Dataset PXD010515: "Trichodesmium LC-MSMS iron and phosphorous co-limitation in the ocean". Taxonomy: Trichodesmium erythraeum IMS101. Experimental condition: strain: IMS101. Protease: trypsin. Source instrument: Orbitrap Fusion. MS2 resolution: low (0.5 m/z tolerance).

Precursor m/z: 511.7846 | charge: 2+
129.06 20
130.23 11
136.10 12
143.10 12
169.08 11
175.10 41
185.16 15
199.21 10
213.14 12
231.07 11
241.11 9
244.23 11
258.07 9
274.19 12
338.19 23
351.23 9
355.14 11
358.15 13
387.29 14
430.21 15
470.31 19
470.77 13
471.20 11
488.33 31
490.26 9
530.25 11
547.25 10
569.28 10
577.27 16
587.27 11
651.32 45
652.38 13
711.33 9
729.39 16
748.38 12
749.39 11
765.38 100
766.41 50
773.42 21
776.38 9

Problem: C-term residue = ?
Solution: R, that is, arginine.

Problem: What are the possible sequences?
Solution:
1. SGINYTIVR: 99%

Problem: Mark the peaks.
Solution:
y1: 175.10
y2: 274.19
y3: 387.29
y4: 488.33
y5: 651.32
y6: 765.38
b3: 258.07
y4-H2O: 470.31
y6-NH3: 748.38
b4-NH3: 355.14
Imm-Y: 136.10
y5 M+1: 652.38
y6 M+1: 766.41